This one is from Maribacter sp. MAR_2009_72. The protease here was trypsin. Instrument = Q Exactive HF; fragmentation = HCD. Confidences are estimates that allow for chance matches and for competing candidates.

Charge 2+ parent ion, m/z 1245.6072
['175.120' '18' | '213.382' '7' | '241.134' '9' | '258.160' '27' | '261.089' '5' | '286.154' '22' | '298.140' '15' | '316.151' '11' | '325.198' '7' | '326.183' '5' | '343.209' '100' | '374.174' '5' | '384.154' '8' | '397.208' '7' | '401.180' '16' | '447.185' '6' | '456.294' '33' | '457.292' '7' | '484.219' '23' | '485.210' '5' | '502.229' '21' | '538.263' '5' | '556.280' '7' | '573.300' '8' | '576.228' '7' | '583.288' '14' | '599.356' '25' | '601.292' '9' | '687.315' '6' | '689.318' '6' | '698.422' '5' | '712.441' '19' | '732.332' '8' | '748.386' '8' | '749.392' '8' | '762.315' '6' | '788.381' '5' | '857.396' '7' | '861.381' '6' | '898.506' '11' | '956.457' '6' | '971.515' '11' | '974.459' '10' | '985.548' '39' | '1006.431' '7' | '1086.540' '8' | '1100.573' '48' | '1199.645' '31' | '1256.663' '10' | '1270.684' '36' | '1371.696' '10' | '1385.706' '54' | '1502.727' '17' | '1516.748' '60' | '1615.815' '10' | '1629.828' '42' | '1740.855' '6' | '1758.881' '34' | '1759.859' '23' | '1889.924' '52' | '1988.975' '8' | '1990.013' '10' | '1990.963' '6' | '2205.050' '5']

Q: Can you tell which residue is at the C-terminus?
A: Arginine (R)

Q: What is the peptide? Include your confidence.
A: WVDTVMELMDAVDSWIE(me)LPAR
Chance of being right: 90%

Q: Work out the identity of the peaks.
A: 175.120 is y1 | 258.160 is a2 | 261.089 is internal-ME | 286.154 is b2 | 298.140 is internal-VDT-H2O | 316.151 is internal-VDT | 325.198 is y3-H2O | 326.183 is y3-NH3 | 343.209 is y3 | 374.174 is internal-MEL | 401.180 is b3 | 456.294 is y4 | 484.219 is b4-H2O | 502.229 is b4 | 573.300 is a5 | 583.288 is b5-H2O | 599.356 is y5 | 601.292 is b5 | 712.441 is y6 | 732.332 is b6 | 861.381 is b7 | 898.506 is y7 | 956.457 is b8-H2O | 974.459 is b8 | 985.548 is y8 | 1100.573 is y9 | 1199.645 is y10 | 1270.684 is y11 | 1385.706 is y12 | 1516.748 is y13 | 1629.828 is y14 | 1740.855 is y15-H2O | 1758.881 is y15 | 1889.924 is y16 | 1988.975 is y17 | 2205.050 is y19

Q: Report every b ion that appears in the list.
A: b2, b3, b4, b5, b6, b7 and b8.